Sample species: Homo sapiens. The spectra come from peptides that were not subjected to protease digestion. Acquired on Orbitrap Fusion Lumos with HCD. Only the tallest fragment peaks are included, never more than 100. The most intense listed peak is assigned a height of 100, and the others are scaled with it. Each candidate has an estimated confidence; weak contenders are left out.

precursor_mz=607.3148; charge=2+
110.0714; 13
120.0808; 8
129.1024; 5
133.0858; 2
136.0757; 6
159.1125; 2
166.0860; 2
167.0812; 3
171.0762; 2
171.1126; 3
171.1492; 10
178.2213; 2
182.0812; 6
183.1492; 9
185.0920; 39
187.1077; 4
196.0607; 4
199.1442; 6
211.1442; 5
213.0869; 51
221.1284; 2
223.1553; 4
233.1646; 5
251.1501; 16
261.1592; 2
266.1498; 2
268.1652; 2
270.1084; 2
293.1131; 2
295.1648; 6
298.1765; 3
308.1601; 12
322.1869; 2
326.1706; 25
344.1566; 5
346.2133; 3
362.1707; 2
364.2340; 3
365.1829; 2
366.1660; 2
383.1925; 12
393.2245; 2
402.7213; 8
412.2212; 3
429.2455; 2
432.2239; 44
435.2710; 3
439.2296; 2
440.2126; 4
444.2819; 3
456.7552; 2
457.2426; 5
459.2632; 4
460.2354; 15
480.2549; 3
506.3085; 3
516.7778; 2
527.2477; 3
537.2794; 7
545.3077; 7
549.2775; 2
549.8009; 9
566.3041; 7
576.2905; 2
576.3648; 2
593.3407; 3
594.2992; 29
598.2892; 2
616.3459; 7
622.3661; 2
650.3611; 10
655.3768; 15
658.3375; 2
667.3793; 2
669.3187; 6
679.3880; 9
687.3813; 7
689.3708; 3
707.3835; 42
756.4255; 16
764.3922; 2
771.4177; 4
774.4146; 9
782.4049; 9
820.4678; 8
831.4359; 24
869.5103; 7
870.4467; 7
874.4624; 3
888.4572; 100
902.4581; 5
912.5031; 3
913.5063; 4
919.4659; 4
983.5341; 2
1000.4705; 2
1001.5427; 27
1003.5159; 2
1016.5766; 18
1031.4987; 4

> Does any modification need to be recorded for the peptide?
No modifications to list.

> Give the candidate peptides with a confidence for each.
DPLGGSAAIHLY
Match probability: 0.99

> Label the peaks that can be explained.
182.0812 [y1 +Y], 295.1648 [y2 +L], 432.2239 [y3 +H], 545.3077 [y4 +I], 616.3459 [y5 +A], 687.3813 [y6 +A], 774.4146 [y7 +S], 831.4359 [y8 +G], 888.4572 [y9 +G], 1001.5427 [y10 +L], 549.8009 [y11++ +P], 213.0869 [b2 +DP], 326.1706 [b3 +L], 383.1925 [b4 +G], 440.2126 [b5 +G], 527.2477 [b6 +S], 598.2892 [b7 +A], 669.3187 [b8 +A], 782.4049 [b9 +I], 919.4659 [b10 +H], 460.2354 [b10++], 516.7778 [b11++ +L], 870.4467 [y9-H2O], 983.5341 [y10-H2O], 308.1601 [b3-H2O], 365.1829 [b4-H2O], 764.3922 [b9-H2O], 185.0920 [a2], 298.1765 [a3], 412.2212 [a5], 171.1126 [internal-LG], 183.1492 [internal-PL-CO], 211.1442 [internal-PL], 223.1553 [internal-IH-CO], 251.1501 [internal-IH], 268.1652 [internal-PLG], 322.1869 [internal-AIH], 364.2340 [internal-IHL], 393.2245 [internal-AAIH], 435.2710 [internal-AIHL], 110.0714 [immonium H], 136.0757 [immonium Y]
Probably co-isolated: VVFITPNPLSK/2 at m/z 607.86, with 199.1442 [b2], 346.2133 [b3], 444.2819 [y4], 655.3768 [y6], 756.4255 [y7], 869.5103 [y8], 1016.5766 [y9]